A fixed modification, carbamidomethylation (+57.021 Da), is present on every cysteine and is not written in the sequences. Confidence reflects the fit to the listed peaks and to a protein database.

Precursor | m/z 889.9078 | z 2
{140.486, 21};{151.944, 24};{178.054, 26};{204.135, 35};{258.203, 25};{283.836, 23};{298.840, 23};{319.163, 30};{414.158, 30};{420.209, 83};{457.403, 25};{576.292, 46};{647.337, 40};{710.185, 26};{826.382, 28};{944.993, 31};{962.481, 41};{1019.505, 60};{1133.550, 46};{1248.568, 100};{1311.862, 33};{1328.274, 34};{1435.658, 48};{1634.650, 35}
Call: TENSVDNGSDLAGVTDGK (confidence 0.99)
Elemental formula: C70H115N21O33 | Calculated mass: 1777.7966 Da | Intensity explained: 56% | Bond coverage: 9 of 17 | Species: Saccharomyces cerevisiae | Neutral mass: 1777.801 Da
Fragment annotation: 204.135 is y2, 319.163 is y3, 414.158 is b4-H2O, 420.209 is y4, 576.292 is y6, 647.337 is y7, 962.481 is y10, 1019.505 is y11, 1133.550 is y12, 1248.568 is y13

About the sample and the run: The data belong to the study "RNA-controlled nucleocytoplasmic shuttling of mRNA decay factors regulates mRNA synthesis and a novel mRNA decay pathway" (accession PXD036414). The sample was prepared from Saccharomyces cerevisiae. Recorded for this sample: treatment: anti-FLAG pull-down (bait Xrn1-FLAG); extract: SDS-PAGE in-gel tryptic digest. The enzyme used for digestion was trypsin. The fragmentation method was HCD, and the measurements were made on Q Exactive.